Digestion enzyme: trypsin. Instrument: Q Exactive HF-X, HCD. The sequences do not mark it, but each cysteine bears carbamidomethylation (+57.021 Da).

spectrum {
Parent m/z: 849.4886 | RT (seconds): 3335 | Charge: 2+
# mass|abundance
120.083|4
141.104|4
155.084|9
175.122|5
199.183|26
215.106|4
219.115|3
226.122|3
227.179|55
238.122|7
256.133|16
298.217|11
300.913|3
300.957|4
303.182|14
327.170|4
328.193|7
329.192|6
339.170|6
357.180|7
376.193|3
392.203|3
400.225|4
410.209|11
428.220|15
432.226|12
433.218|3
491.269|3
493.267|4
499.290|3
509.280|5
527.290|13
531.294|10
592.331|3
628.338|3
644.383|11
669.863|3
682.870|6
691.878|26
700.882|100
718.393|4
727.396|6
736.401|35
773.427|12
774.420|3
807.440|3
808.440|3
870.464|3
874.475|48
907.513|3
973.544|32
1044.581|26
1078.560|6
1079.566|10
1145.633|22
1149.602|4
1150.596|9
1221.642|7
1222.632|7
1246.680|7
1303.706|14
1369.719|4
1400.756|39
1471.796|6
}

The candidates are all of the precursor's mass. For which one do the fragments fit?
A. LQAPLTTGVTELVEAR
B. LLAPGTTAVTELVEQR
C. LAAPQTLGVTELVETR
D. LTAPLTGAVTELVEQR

Best fit: B
Ion types: b and y; matched: 2 for A, 18 for B, 1 for C and 9 for D.

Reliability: 99%
Ions assigned: 175.122 (y1) | 303.182 (y2) | 432.226 (y3) | 531.294 (y4) | 644.383 (y5) | 773.427 (y6) | 874.475 (y7) | 973.544 (y8) | 1044.581 (y9) | 1145.633 (y10) | 1246.680 (y11) | 1303.706 (y12) | 1400.756 (y13) | 700.882 (y13^2) | 1471.796 (y14) | 736.401 (y14^2) | 227.179 (b2) | 298.217 (b3) | 691.878 (y13-18^2) | 727.396 (y14-18^2) | 199.183 (a2) | 155.084 (internal PG) | 226.122 (internal APG) | 238.122 (internal PGT-18) | 256.133 (internal PGT) | 327.170 (internal APGT) | 339.170 (internal VEQ-18) | 357.180 (internal VEQ) | 428.220 (internal PGTTA) | 527.290 (internal PGTTAV)